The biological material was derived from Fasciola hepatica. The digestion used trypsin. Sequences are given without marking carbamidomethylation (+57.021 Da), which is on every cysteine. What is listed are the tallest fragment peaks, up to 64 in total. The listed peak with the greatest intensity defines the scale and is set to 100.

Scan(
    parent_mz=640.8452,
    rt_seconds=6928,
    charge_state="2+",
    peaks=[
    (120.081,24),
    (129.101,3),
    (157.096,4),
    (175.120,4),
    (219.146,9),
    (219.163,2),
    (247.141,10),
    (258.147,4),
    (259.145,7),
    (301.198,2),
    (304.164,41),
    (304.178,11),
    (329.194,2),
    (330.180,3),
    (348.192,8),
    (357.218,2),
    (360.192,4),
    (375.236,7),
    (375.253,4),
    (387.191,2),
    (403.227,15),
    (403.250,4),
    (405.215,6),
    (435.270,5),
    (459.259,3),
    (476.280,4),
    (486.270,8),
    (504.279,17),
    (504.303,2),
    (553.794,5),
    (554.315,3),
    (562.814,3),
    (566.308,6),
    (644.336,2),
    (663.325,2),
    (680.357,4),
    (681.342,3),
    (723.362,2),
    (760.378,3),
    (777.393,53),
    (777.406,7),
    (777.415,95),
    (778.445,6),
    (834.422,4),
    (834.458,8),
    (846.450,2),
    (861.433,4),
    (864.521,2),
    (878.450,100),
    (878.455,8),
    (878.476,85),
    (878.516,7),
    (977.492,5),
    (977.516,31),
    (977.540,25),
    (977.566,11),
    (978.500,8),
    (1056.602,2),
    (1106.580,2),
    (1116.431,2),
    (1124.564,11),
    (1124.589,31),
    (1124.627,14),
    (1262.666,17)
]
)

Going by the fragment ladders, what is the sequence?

Precursor neutral mass is 1279.676 Da (m/z 640.8452, charge state 2+).

The y-ion series, read from the C-terminus, with a start of 19.018 (water plus a proton):
y1 175.120: +156.102 = R
y3 435.270: +260.150 = possibly F + L/I
y4 566.308: +131.038 = M
y5 680.357: +114.049 = N
y6 777.406: +97.049 = P
y7 878.455: +101.049 = T
y8 977.516: +99.061 = V
y9 1124.589: +147.073 = F
Last y ion to MH+: 156.09 = possibly R, or G + V

b series | from N-terminus | start H+ (1.007):
b(n) 157.096: +156.089 = possibly R, or G + V
b(n) 304.164: +147.068 = F
b(n) 403.227: +99.063 = V
b(n) 504.279: +101.052 = T
b(n) 1106.580: +602.301 = a stretch of undetermined residues
Interval from the last b ion to the full peptide (MH+ less H2O): 156.09 = R

Sequence with mass gaps: {156.089}FVTPNM{260.150}R.

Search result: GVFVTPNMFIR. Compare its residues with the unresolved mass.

156.089: GV, 156.090 by calculation
260.150: FI, 260.152 by calculation
Its calculated mass is 1279.675 Da, and the precursor gives 1279.676.

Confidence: secure, 99%
Annotation: 175.120 -> y1, 435.270 -> y3, 566.308 -> y4, 680.357 -> y5, 777.406 -> y6, 878.455 -> y7, 977.516 -> y8, 1124.589 -> y9, 157.096 -> b2, 304.164 -> b3, 403.227 -> b4, 504.279 -> b5, 1106.580 -> b10, 663.325 -> y5-NH3, 760.378 -> y6-NH3, 861.433 -> y7-NH3, 553.794 -> y9-H2O²⁺, 486.270 -> b5-H2O, 129.101 -> a2, 375.236 -> a4, 330.180 -> internal-FVT-H2O, 348.192 -> internal-FVT, 120.081 -> immonium F